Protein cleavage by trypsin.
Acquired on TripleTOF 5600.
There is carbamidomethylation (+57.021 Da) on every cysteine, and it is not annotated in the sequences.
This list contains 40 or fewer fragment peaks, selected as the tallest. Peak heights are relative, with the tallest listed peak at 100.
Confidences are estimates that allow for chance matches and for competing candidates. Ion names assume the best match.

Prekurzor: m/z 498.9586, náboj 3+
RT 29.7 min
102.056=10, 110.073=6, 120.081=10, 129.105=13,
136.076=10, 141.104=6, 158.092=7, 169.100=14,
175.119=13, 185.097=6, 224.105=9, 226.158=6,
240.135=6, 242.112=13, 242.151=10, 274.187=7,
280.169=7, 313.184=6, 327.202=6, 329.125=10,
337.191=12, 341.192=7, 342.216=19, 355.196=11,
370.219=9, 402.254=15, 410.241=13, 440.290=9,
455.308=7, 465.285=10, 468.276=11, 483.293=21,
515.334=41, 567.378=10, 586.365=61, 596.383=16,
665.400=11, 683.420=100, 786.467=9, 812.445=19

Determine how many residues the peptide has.
14 residues long.

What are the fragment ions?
{"175.119": "y1", "274.187": "y2", "515.334": "y4", "586.365": "y5", "342.216": "y6++", "226.158": "b2", "483.293": "b5", "242.151": "b5++", "596.383": "b6", "683.420": "b7", "812.445": "b8", "158.092": "y1-NH3", "465.285": "b5-H2O", "665.400": "b7-H2O", "224.105": "internal-PGS-H2O", "242.112": "internal-PGS", "355.196": "internal-PGSL", "410.241": "internal-PAIQ", "102.056": "immonium E"}

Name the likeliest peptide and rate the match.
KPGSLLSEPAIQVR 99%